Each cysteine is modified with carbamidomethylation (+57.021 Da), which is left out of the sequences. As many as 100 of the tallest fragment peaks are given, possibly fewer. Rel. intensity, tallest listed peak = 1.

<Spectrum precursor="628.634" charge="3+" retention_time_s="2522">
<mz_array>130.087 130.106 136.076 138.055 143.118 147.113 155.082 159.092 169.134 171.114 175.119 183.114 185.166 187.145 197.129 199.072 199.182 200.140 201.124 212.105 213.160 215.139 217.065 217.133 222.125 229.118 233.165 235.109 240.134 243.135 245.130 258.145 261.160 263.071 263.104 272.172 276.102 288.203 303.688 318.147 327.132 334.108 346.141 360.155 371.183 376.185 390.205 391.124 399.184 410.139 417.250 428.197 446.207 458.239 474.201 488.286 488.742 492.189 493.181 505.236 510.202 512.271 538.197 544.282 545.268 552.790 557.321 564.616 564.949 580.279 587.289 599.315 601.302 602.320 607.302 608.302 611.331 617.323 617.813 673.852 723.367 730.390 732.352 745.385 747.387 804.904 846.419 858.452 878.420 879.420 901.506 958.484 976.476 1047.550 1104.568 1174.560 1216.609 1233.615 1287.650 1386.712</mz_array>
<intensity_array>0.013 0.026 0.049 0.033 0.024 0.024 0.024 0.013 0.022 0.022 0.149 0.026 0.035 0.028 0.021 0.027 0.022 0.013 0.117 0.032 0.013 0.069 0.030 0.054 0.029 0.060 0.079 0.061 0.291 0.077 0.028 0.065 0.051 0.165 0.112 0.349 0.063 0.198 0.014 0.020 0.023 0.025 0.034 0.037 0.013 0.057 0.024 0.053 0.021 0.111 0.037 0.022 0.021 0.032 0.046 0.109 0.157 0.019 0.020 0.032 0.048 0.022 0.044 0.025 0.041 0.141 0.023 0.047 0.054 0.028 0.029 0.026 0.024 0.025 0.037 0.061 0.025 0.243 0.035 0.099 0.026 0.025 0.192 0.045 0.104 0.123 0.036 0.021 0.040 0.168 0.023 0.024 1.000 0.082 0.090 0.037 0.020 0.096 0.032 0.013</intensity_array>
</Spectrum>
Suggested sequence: GAM[+15.9949]DFIEKPFDEAELR
How sure: 0.99
PTMs: oxidation on M3; Monoisotopic mass: 1882.8771 Da; Bond coverage: 14 of 15; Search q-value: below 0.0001; Residues the ladder does not order: G1-A2
What each peak is: 175.12: y1, 212.11: b3-CH4SO, 215.14: internal-IE-CO, 217.13: internal-PF-CO, 233.17: internal-FI-CO, 235.11: internal-DF-CO, 240.13: internal-EK-H2O, 243.14: internal-IE, 245.13: internal-PF, 258.15: internal-EK, 261.16: internal-FI, 263.07: internal-M[+15.9949]D, 263.10: internal-DF, 276.10: b3, 288.20: y2, 327.13: b4-CH4SO, 334.11: internal-AM[+15.9949]D, 360.16: internal-PFD, 376.19: internal-DFI, 390.21: internal-FIE, 391.12: b4, 410.14: internal-M[+15.9949]DF, 417.25: y3, 446.21: b8-NH3(2+), 474.20: b5-CH4SO, 488.29: y4, 488.74: y8(2+), 510.20: a5, 538.20: b5, 544.28: y9-NH3(2+), 552.79: y9(2+), 599.32: y5-H2O, 607.30: parent-CH4SO(3+), 608.30: y10-H2O(2+), 617.32: y5, 673.85: y11(2+), 732.35: y6, 747.39: y12(2+), 804.90: y13(2+), 846.42: y14-CH4SO(2+), 878.42: y14(2+), 879.42: y7, 976.48: y8, 1104.57: y9, 1233.62: y10

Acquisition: Biological source: Burkholderia sp. H5.7(2011). Sample details: strain: SRS-46; genome: SAMN08567954; material: cells; treatment: uranyl nitrate; dose: 1000 µM uranium; time: 1 day; medium: 4 M medium with 0.04% yeast extract. The peptides result from digestion with trypsin. Analysis was carried out on Q Exactive.